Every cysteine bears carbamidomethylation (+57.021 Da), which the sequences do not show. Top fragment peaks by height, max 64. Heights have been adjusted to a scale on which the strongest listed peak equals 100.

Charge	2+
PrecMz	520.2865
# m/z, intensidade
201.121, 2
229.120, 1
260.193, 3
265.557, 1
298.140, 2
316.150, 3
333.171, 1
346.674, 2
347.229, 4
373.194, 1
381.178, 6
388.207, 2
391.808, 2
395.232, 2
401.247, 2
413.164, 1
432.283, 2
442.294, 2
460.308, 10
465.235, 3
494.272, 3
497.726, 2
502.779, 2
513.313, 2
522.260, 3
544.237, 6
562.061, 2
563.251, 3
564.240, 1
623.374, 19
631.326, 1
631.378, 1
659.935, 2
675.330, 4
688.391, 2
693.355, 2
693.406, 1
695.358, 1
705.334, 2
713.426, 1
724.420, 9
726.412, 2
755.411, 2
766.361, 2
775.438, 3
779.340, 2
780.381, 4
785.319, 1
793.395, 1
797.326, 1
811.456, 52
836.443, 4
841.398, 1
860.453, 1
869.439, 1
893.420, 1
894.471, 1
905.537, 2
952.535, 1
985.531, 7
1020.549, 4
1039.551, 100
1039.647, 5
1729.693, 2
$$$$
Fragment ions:
m/z 347.23: y2
m/z 460.31: y3
m/z 623.37: y4
m/z 724.42: y5
m/z 811.46: y6
m/z 229.12: b2
m/z 316.15: b3
m/z 693.36: b6
m/z 298.14: b3-H2O
m/z 675.33: b6-H2O
m/z 201.12: a2
m/z 465.24: int. STYI
Sequence: EVSTYIK[Lactyl]K
ID confidence: moderate, 65%
Close rivals: EVSTYIKK[Lactyl], very low, 10%
The peaks do not settle the modification site.

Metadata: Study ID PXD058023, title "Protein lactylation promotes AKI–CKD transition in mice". Origin (species): Mus musculus. Sample conditions: material: kidney. Enzyme used for proteolysis: trypsin. The spectra were recorded on timsTOF Pro. Multiply charged fragments may be listed at their singly charged m/z, since the data were charge-deconvoluted.